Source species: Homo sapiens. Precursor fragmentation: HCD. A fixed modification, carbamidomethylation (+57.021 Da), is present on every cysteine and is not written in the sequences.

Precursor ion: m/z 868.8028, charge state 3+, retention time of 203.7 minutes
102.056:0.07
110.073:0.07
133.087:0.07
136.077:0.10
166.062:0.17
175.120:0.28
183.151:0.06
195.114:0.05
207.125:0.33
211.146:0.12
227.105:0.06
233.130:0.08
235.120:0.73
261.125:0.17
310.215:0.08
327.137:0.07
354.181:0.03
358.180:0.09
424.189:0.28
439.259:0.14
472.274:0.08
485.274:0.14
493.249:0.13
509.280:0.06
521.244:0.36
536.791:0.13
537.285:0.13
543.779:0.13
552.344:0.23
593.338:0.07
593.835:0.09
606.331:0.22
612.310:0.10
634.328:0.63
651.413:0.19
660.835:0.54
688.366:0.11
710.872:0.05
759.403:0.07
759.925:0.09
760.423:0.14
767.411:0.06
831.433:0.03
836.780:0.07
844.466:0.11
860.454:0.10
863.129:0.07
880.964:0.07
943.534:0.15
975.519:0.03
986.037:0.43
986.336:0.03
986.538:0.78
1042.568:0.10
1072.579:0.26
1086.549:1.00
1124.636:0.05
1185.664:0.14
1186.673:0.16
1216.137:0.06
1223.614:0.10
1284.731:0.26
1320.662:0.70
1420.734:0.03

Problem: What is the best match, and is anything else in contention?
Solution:
1. PPYYIPLVELVPHPETAPTTVDR	almost certain, 99%

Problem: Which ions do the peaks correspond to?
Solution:
| m/z | ion |
|---|---|
| 102.056 | imm. E |
| 110.073 | imm. H |
| 136.077 | imm. Y |
| 175.120 | y(1) |
| 183.151 | internal-IP-CO |
| 195.114 | b(2) |
| 207.125 | internal-PH-CO |
| 211.146 | internal-IP |
| 227.105 | internal-PE |
| 233.130 | internal-PY-CO |
| 235.120 | internal-PH |
| 261.125 | internal-PY |
| 310.215 | internal-PLV |
| 327.137 | internal-YY |
| 358.180 | b(3) |
| 424.189 | internal-PYY |
| 439.259 | internal-PLVE |
| 493.249 | a(4) |
| 521.244 | b(4) |
| 543.779 | y(10) 2+ |
| 552.344 | internal-PLVEL |
| 606.331 | a(5) |
| 612.310 | y(11) 2+ |
| 634.328 | b(5) |
| 651.413 | internal-PLVELV |
| 660.835 | y(12) 2+ |
| 688.366 | y(6) |
| 759.403 | y(7) |
| 759.925 | b(13) 2+ |
| 760.423 | b(13) 2+ 13C |
| 831.433 | y(15) 2+ |
| 844.466 | b(7) |
| 860.454 | y(8) |
| 863.129 | parent-NH3 3+ |
| 880.964 | y(16) 2+ |
| 943.534 | b(8) |
| 986.037 | y(18) 2+ |
| 986.538 | y(18) 2+ 13C |
| 1072.579 | b(9) |
| 1086.549 | y(10) |
| 1185.664 | b(10) |
| 1186.673 | b(10) 13C |
| 1223.614 | y(11) |
| 1284.731 | b(11) |
| 1320.662 | y(12) |

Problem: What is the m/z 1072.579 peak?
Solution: At m/z 1072.579 the ion is b(9), which denotes the first 9 residues (PPYYIPLVE), charge 1+.

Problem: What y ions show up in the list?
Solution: y1, y6, y7, y8, y10, y11, y12, y15, y16 and y18.